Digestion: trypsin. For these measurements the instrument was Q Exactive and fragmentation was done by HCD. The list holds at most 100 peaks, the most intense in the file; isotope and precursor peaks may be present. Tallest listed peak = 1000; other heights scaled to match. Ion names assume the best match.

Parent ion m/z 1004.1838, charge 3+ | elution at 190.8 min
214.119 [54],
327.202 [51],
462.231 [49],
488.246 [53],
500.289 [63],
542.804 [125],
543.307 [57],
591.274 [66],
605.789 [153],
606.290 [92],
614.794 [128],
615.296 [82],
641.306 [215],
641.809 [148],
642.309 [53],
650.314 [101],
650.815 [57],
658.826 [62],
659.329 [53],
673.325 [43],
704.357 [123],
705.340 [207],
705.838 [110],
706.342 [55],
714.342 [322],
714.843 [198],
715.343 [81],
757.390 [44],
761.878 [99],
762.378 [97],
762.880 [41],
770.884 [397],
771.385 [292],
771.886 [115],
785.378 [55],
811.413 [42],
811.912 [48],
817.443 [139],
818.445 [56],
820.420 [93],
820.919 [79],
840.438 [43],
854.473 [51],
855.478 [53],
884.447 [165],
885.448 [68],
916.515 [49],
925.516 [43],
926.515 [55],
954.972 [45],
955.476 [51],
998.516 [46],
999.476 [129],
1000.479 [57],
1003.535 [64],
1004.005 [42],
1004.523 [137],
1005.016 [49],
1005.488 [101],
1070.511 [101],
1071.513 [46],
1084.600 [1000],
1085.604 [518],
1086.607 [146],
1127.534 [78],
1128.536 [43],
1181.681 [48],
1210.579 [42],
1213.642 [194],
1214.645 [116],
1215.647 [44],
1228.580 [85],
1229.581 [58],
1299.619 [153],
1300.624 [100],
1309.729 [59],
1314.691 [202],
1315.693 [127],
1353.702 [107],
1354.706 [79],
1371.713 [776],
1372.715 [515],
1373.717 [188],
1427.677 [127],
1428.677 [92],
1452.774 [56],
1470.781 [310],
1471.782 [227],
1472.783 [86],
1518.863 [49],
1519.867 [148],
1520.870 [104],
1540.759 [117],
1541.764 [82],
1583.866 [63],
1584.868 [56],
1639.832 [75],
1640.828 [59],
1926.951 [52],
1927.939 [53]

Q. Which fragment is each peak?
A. 462.231 [y4], 591.274 [y5], 704.357 [y6], 817.443 [y7], 916.515 [y8], 1084.600 [y10], 542.804 [y10++], 1213.642 [y11], 1314.691 [y12], 1371.713 [y13], 1470.781 [y14], 1583.866 [y15], 488.246 [b4], 714.342 [b6], 785.378 [b7], 884.447 [b8], 999.476 [b9], 1070.511 [b10], 1127.534 [b11], 1228.580 [b12], 614.794 [b12++], 1299.619 [b13], 650.314 [b13++], 1427.677 [b14], 1540.759 [b15], 770.884 [b15++], 1639.832 [b16], 820.420 [b16++], 1926.951 [b19], 1353.702 [y13-H2O], 1452.774 [y14-H2O], 1210.579 [b12-H2O], 605.789 [b12-H2O++], 641.306 [b13-H2O++], 705.340 [b14-H2O++], 761.878 [b15-H2O++], 811.413 [b16-H2O++], 811.912 [b16-NH3++], 954.972 [b19-H2O++], 543.307 [y10++ 13C], 606.290 [b12-H2O++ 13C], 615.296 [b12++ 13C], 641.809 [b13-H2O++ 13C], 642.309 [b13-H2O++ 13C2], 650.815 [b13++ 13C], 705.838 [b14-H2O++ 13C], 706.342 [b14-H2O++ 13C2], 715.343 [b6 13C], 762.378 [b15-H2O++ 13C], 762.880 [b15-H2O++ 13C2], 771.385 [b15++ 13C], 771.886 [b15++ 13C2], 818.445 [y7 13C], 820.919 [b16++ 13C], 885.448 [b8 13C], 955.476 [b19-H2O++ 13C], 1000.479 [b9 13C], 1071.513 [b10 13C], 1085.604 [y10 13C], 1086.607 [y10 13C2], 1128.536 [b11 13C], 1214.645 [y11 13C], 1215.647 [y11 13C2], 1229.581 [b12 13C], 1300.624 [b13 13C], 1315.693 [y12 13C], 1354.706 [y13-H2O 13C], 1372.715 [y13 13C], 1373.717 [y13 13C2], 1428.677 [b14 13C], 1471.782 [y14 13C], 1472.783 [y14 13C2], 1541.764 [b15 13C], 1584.868 [y15 13C], 1640.828 [b16 13C], 1927.939 [b19 13C]

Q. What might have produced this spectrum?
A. TTERPEAVDAGTAQLVGTEPAVILEEASR [confident]
Likely also present: VNIC[Carbamidomethyl]PLGAAALAGTPVPIDR/2 at m/z 1003.05, with 214.119 [b2], 327.202 [b3], 854.473 [y8], 925.516 [y9], 1518.863 [y16]